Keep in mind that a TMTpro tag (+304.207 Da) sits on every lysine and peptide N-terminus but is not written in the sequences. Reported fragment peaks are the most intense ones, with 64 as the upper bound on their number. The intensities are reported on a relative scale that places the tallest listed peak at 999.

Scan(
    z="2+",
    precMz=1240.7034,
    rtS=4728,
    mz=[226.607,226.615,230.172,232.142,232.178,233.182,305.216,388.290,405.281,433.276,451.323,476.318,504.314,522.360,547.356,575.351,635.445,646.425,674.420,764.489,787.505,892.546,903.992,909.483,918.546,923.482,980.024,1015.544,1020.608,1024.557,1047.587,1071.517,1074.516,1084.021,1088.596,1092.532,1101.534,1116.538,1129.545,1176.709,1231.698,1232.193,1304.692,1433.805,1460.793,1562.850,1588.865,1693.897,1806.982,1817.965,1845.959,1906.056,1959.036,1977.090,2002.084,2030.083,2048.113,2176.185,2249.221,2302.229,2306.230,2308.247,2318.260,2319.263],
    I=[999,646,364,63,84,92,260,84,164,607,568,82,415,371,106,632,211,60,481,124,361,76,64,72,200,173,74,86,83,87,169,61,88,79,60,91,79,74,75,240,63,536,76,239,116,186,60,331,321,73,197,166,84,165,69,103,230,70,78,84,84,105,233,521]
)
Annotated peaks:
| m/z | ion |
|---|---|
| 451.323 | y1 +K |
| 522.360 | y2 +A |
| 635.445 | y3 +I |
| 764.489 | y4 +E |
| 892.546 | y5 +Q |
| 1020.608 | y6 +Q |
| 1176.709 | y7 +R |
| 1433.805 | y9 +QE |
| 1562.850 | y10 +E |
| 1693.897 | y11 +M |
| 1806.982 | y12 +L |
| 903.992 | y12++ |
| 1906.056 | y13 +V |
| 1977.090 | y14 +A |
| 2048.113 | y15 +A |
| 1024.557 | y15++ |
| 433.276 | b1 +Q |
| 504.314 | b2 +A |
| 575.351 | b3 +A |
| 674.420 | b4 +V |
| 787.505 | b5 +L |
| 918.546 | b6 +M |
| 1047.587 | b7 +E |
| 1304.692 | b9 +QE |
| 1460.793 | b10 +R |
| 1588.865 | b11 +Q |
| 1845.959 | b13 +QE |
| 923.482 | b13++ |
| 1959.036 | b14 +I |
| 980.024 | b14++ |
| 2030.083 | b15 +A |
| 1015.544 | b15++ |
| 405.281 | a1 |
| 476.318 | a2 |
| 547.356 | a3 |
| 646.425 | a4 |
| 1817.965 | a13 |
| 2002.084 | a15 |
| 1231.698 | parent-H2O++ |
| 1232.193 | parent-NH3++ |
| 305.216 | cleaved tag |
Proposed peptides:
1. QAAVLMEQERQQEIAK (high, 99%)
Monoisotopic mass: 2479.3714 Da | Explained intensity: 68% | Bonds covered: 14 of 15 | Protein's organism: Mus musculus

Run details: organism=Mus musculus. Sample conditions: run type: fraction series; material: neocortex; fraction: basic pH fraction 64. Cleaved with trypsin. Peptides were fragmented with HCD and the spectra were recorded on Orbitrap Exploris 480.